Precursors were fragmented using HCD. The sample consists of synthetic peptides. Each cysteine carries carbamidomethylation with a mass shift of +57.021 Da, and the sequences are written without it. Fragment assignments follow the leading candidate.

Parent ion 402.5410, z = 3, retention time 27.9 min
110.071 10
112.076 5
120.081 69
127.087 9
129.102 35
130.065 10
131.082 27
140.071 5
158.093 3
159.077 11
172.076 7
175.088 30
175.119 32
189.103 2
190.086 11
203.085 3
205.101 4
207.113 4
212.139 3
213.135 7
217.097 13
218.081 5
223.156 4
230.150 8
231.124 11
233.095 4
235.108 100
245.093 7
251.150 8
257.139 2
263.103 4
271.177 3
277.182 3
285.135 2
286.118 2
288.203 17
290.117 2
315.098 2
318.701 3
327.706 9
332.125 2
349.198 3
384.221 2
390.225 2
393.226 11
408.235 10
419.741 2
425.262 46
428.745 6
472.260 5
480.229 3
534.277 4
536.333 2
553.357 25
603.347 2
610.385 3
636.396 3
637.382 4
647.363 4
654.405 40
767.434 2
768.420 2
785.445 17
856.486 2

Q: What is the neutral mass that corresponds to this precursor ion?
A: 1204.601 Da, from (m/z − 1.00728) × 3.

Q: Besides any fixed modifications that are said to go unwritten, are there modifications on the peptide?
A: No, nothing to report.

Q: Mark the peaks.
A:
  175.119 y1 +R
  288.203 y2 +L
  425.262 y3 +H
  213.135 y3²⁺
  553.357 y4 +K
  277.182 y4²⁺
  654.405 y5 +T
  327.706 y5²⁺
  785.445 y6 +M
  393.226 y6²⁺
  856.486 y7 +A
  428.745 y7²⁺
  472.260 y8²⁺ +S
  263.103 b2 +DF
  158.093 y1-NH3
  271.177 y2-NH3
  408.235 y3-NH3
  536.333 y4-NH3
  636.396 y5-H2O
  637.382 y5-NH3
  318.701 y5-H2O²⁺
  767.434 y6-H2O
  768.420 y6-NH3
  384.221 y6-H2O²⁺
  419.741 y7-H2O²⁺
  245.093 b2-H2O
  332.125 b3-H2O
  235.108 a2
  131.082 internal SA-CO
  159.077 internal SA
  203.085 internal AM
  205.101 internal MT-CO
  212.139 internal TK-H2O
  223.156 internal HL-CO
  230.150 internal TK
  233.095 internal MT
  251.150 internal HL
  290.117 internal SAM
  110.071 imm. H
  120.081 imm. F

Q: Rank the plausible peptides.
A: DFSAMTKHLR (secure)

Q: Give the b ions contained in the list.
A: b2.